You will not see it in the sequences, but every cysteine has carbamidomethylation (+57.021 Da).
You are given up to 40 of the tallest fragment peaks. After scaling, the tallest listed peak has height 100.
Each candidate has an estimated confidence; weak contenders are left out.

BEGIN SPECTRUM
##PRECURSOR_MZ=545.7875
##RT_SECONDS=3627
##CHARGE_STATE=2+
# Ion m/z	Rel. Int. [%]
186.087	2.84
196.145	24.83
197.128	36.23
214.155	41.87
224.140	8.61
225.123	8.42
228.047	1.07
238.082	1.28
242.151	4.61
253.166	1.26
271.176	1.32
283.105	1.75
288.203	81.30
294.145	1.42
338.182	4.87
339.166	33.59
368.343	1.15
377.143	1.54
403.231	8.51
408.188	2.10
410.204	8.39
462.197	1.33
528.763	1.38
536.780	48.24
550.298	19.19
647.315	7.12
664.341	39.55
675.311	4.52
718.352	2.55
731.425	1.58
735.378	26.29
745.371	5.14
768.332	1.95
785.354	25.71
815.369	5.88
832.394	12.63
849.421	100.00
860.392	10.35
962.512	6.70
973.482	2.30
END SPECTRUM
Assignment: QINANFDLR [0.99]
Mods: none; Matched intensity: 82%; Order taken from the database: L8-R9
Annotated peaks: y2 = 288.203, y3 = 403.231, y4 = 550.298, y5 = 664.341, y6 = 735.378, y7 = 849.421, y8 = 962.512, b2 = 242.151, y2-NH3 = 271.176, y5-NH3 = 647.315, y6-NH3 = 718.352, y7-NH3 = 832.394, b2-H2O = 224.140, b2-NH3 = 225.123, b3-H2O = 338.182, b3-NH3 = 339.166, b4-NH3 = 410.204, b7-H2O = 785.354, a2 = 214.155, parent-H2O 2+ = 536.780, internal NA = 186.087, internal NFD = 377.143

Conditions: The sample analysed here came from Homo sapiens. Proteolysis: trypsin. The spectra were recorded with HCD fragmentation.